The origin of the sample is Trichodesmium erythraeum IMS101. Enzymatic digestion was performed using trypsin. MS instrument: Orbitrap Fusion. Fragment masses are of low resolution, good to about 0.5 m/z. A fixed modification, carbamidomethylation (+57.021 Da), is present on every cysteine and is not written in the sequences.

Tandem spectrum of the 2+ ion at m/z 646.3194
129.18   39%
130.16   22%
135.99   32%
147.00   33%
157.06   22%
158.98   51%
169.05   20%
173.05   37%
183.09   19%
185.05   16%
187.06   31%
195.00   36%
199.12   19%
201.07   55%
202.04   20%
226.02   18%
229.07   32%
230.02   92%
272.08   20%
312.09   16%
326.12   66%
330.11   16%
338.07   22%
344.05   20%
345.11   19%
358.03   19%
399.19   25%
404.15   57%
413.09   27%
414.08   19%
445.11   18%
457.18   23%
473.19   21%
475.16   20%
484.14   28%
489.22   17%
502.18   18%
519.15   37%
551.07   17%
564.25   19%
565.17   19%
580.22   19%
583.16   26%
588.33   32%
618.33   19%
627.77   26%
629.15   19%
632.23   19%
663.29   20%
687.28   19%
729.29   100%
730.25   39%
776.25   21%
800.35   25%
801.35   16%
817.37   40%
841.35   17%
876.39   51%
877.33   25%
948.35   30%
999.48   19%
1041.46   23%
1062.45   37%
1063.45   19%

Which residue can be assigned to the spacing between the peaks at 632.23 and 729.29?
Subtraction gives 97.06, which matches the residue mass of proline (P) (97.05).

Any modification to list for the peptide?
The answer is no.

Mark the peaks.
147.00 = y1; 158.98 = imm(W); 201.07 = y2-NH3; 230.02 = b2; 404.15 = y3; 502.18 = y4-NH3; 519.15 = y4; 632.23 = y5; 729.29 = y6; 730.25 = y6 isotope; 876.39 = y7; 877.33 = y7 isotope; 1062.45 = y9; 1063.45 = y9 isotope

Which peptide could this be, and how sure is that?
TQADFPIDWAK (98%)